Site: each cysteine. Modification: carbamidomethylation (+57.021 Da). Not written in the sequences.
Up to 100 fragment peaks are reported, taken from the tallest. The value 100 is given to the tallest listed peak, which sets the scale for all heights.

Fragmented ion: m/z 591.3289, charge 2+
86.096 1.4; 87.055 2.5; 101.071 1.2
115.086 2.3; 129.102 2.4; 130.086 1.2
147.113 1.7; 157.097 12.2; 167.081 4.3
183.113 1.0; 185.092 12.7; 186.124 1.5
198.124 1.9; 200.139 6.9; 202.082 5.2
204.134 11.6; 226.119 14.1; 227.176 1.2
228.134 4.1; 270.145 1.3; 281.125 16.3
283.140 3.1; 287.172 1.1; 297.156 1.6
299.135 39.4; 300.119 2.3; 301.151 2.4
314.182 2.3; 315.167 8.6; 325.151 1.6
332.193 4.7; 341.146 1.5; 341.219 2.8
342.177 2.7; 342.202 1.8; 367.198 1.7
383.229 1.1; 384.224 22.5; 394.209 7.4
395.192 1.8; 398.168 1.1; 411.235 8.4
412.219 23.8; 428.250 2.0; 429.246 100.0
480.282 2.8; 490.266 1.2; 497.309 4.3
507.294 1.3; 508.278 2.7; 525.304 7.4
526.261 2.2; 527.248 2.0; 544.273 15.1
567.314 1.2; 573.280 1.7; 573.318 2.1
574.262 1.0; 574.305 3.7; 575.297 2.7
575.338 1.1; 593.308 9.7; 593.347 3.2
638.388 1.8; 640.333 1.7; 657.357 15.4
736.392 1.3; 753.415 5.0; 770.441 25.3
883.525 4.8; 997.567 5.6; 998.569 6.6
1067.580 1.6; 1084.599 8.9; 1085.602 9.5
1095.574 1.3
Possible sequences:
* PSNILLDPQGK, 0.99
Modified residues: none
Formula: C52H88N14O17
Calculated mass: 1180.6452 Da
Mass error: -1.6 ppm
Explained intensity: 90%
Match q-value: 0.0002
Precursor neutral mass: 1180.643 Da
Order taken from the database: none
Identified fragments: 86.096 = imm(L/I), 87.055 = imm(N), 101.071 = imm(Q), 129.102 = y1-H2O, 130.086 = y1-NH3, 147.113 = y1, 157.097 = a2, 167.081 = b2-H2O, 185.092 = b2, 186.124 = y2-H2O, 198.124 = PQ-CO internal, 200.139 = NI-CO internal, 202.082 = SN internal, 204.134 = y2, 226.119 = PQ internal, 227.176 = IL internal, 228.134 = NI internal, 281.125 = b3-H2O, 283.140 = PQG internal, 299.135 = b3, 314.182 = y3-H2O, 315.167 = y3-NH3, 332.193 = y3, 341.146 = DPQ internal, 341.219 = NIL internal, 342.202 = LLD internal, 384.224 = a4, 394.209 = b4-H2O, 395.192 = b4-NH3, 398.168 = DPQG internal, 411.235 = y4-H2O, 412.219 = b4, 428.250 = SNIL internal, 429.246 = y4, 497.309 = a5, 507.294 = b5-H2O, 508.278 = b5-NH3, 525.304 = b5, 526.261 = y5-H2O, 527.248 = y5-NH3, 544.273 = y5, 638.388 = b6, 640.333 = y6-NH3, 657.357 = y6, 736.392 = b7-NH3, 753.415 = b7, 770.441 = y7, 883.525 = y8, 997.567 = y9, 998.569 = y9 isotope, 1067.580 = y10-NH3, 1084.599 = y10, 1085.602 = y10 isotope

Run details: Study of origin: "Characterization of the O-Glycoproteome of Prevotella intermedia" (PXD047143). The sample comes from Prevotella intermedia ATCC 25611 = DSM 20706. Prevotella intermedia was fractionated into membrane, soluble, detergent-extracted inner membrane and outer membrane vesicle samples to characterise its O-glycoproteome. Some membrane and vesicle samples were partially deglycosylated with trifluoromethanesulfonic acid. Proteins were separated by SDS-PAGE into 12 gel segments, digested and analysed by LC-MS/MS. Conditions of this sample: strain: ATCC 25611. The enzyme used for digestion was trypsin. MS instrument: Orbitrap Fusion Lumos.